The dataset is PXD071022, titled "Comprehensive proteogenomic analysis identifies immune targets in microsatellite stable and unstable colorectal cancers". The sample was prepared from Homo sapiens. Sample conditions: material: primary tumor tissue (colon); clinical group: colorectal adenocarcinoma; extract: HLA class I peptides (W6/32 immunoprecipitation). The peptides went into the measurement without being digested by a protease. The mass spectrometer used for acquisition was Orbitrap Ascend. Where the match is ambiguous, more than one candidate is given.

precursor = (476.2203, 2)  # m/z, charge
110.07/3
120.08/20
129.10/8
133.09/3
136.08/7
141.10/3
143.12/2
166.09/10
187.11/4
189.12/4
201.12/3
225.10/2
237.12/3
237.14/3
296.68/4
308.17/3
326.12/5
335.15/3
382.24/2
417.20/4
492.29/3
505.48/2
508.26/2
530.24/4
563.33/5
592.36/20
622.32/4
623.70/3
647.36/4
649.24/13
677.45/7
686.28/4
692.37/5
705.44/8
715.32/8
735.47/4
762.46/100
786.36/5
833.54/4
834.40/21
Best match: SHSAFGQAF (0.95)
Mods: none
Error: +1.5 ppm
Backbone bonds with an ion: 4 of 8
Measured neutral mass: 950.426 Da
Order taken from the database: S1-H2, S3-F5, G6-Q7
Fragment ions: 110.07 immonium H; 120.08 immonium F; 166.09 y_1; 225.10 b_2; 237.12 y_2; 530.24 b_5; 715.32 b_7; 786.36 b_8